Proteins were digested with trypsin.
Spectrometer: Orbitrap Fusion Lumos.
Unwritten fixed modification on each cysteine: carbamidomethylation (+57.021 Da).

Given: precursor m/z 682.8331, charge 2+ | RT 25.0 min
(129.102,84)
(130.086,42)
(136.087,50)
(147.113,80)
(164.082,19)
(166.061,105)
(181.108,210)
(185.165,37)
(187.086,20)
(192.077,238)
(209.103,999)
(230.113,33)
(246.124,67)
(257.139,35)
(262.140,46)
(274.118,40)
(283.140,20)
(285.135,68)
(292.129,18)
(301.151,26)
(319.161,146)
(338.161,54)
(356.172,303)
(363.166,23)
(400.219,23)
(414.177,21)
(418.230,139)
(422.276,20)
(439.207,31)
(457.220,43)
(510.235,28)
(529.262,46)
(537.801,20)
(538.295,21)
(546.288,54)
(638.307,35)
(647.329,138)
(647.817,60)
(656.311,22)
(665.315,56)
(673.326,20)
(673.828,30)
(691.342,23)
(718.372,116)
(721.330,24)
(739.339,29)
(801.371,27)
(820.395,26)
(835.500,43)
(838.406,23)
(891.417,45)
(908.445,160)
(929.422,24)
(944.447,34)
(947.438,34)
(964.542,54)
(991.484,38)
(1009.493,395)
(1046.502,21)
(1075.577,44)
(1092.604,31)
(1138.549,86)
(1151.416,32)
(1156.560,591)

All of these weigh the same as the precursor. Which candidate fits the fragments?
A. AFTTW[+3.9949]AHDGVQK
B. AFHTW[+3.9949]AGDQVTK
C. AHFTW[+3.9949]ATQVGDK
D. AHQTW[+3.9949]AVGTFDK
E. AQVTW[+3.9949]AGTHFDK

AHFTW[+3.9949]ATQVGDK, choice C. The number of matched b and y ions is 3 for A, 7 for B, 15 for C, 4 for D and 3 for E.

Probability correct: 90%
Explained peaks: 129.102 is y1-H2O | 130.086 is y1-NH3 | 147.113 is y1 | 181.108 is a2 | 209.103 is b2 | 230.113 is int. TQ | 257.139 is int. HF-CO | 262.140 is y2 | 274.118 is int. TW[+3.9949]-H2O | 285.135 is int. HF | 292.129 is int. TW[+3.9949] | 301.151 is y3-H2O | 319.161 is y3 | 338.161 is b3-H2O | 356.172 is b3 | 363.166 is int. TW[+3.9949]A | 400.219 is y4-H2O | 418.230 is y4 | 439.207 is b4-H2O | 457.220 is b4 | 510.235 is int. FTW[+3.9949]A | 529.262 is y5-NH3 | 546.288 is y5 | 638.307 is y11-H2O^2 | 647.329 is y6 | 673.828 is prec-H2O^2 | 718.372 is y7 | 801.371 is b7-H2O | 891.417 is y8-NH3 | 908.445 is y8 | 929.422 is b8-H2O | 947.438 is b8 | 991.484 is y9-H2O | 1009.493 is y9 | 1046.502 is b9 | 1138.549 is y10-H2O | 1156.560 is y10